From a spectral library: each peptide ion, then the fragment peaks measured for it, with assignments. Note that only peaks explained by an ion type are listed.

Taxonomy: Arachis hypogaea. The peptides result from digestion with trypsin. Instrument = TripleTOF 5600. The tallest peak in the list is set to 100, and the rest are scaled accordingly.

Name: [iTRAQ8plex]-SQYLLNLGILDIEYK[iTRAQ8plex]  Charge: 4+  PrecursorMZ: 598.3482
136.073 79 imm. Y
285.155 17 int. NLG
341.217 13 int. LLN
392.241 24 b1
451.312 45 y1
502.297 15 b2-H2O
520.305 52 b2
614.385 21 y2
655.367 24 a3
683.369 100 b3
743.416 31 y3
796.445 66 b4
909.533 41 b5
1023.566 26 b6
1136.661 19 b7
1176.669 16 b8-NH3
1193.695 24 b8
Assignment confidence: 0.99

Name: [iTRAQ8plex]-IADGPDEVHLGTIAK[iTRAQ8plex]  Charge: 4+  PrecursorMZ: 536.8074
110.070 88 imm. H
342.128 16 int. PDE
390.302 17 a1
418.295 64 b1
451.316 100 y1
481.203 16 int. DEVH
489.324 28 b2
522.336 17 y7²⁺
522.352 24 y2
532.313 14 precursor-H2O⁴⁺
1002.514 13 b7
1101.573 17 b8
1238.620 12 b9
Assignment confidence: 0.99

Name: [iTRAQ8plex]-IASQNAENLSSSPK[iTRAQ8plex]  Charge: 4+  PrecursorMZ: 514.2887
274.689 35 y2²⁺
315.130 10 int. NAE
390.301 11 a1
418.292 78 b1
451.310 70 y1
489.332 61 b2
548.370 100 y2
558.358 22 b3-H2O
704.421 20 b4
722.435 11 y4
809.458 13 y5
889.517 13 b6
1019.571 11 y7-NH3
Assignment confidence: 0.99

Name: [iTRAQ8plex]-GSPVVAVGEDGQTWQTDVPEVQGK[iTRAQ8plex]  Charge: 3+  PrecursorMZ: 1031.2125
159.090 22 imm. W
227.103 22 int. PE
305.208 9 tag ion
362.233 22 b1
421.274 10 a2
431.260 14 b2-H2O
449.268 20 b2
451.315 26 y1
454.229 9 int. PEVQ
508.335 30 y2
636.395 17 y3
645.377 35 b4
735.461 12 y4
744.451 52 b5
787.490 8 a6
815.487 7 b6
914.545 33 b7
961.570 100 y6
1060.637 10 y7
1100.643 7 b9
1215.640 8 b10
1483.749 7 b13-H2O
1501.772 12 b13
Assignment confidence: 0.99

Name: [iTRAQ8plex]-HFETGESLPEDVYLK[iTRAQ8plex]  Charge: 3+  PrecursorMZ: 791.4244
110.071 19 imm. H
136.074 14 imm. Y
305.212 13 tag ion
342.131 100 int. PED
414.273 17 a1
441.196 20 int. PEDV
442.271 69 b1
451.319 64 y1
561.337 10 a2
564.406 41 y2
589.337 21 b2
718.381 13 b3
727.469 32 y3
1005.492 18 b6
1074.511 39 b7-H2O
1092.528 24 b7
1167.651 16 y7
1187.589 14 b8-H2O
1205.617 27 b8
Assignment confidence: 0.99